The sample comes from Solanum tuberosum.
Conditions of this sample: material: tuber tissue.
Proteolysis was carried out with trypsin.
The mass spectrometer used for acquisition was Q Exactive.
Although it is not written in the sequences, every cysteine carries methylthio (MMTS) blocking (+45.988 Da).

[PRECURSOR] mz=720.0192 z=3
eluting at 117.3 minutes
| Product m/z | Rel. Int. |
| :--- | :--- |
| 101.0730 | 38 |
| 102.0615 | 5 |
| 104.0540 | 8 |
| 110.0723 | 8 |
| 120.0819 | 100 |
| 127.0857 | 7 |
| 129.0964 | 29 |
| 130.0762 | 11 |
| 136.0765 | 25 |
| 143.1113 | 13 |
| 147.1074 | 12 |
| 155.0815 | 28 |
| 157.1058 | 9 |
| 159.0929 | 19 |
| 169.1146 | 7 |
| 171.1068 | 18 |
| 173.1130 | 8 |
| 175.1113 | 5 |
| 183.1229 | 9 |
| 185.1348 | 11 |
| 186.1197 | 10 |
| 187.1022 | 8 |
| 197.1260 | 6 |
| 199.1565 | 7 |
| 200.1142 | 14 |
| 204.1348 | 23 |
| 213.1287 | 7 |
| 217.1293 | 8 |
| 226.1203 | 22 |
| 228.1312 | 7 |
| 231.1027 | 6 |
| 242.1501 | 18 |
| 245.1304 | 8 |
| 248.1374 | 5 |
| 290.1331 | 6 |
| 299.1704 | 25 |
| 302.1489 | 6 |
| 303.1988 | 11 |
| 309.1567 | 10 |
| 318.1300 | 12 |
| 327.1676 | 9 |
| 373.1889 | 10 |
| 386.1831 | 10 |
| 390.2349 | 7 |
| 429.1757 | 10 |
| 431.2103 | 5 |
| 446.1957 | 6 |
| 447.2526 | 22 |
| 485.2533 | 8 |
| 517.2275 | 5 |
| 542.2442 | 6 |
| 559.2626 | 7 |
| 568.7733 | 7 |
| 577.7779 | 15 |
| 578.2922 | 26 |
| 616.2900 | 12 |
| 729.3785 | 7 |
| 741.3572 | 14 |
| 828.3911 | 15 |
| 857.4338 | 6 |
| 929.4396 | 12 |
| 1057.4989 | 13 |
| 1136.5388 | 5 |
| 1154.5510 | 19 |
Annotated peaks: y2 = 204.1348; y3 = 303.1988; y4 = 390.2349; y5 = 447.2526; y6 = 578.2922; y7 = 741.3572; y8 = 828.3911; y9 = 929.4396; y11 = 1057.4989; y12 = 1154.5510; y12²⁺ = 577.7779; b3 = 299.1704; b4 = 485.2533; b5 = 616.2900; b6 = 729.3785; b7 = 857.4338; y12-H2O = 1136.5388; y12-H2O²⁺ = 568.7733; PG-CO internal = 127.0857; PG internal = 155.0815; PGA internal = 226.1203; LQ internal = 242.1501; ML internal = 245.1304; FPG internal = 302.1489; PGAT internal = 327.1676; MLQ internal = 373.1889; AQW internal = 386.1831; WML internal = 431.2103; imm(M) = 104.0540; imm(F) = 120.0819; imm(Y) = 136.0765; imm(W) = 159.0929
Best match: VAQWMLQFPGATSYMGSVGK
Estimated probability: 99%
Modified residues: none
Molecular formula: C98H148N24O27S2
Calculated monoisotopic mass: 2157.0387 Da
Error: -1.4 ppm
Intensity explained: 62%
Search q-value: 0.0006
Stretches of unproven order: V1-Q3, G10-A11, G19-K20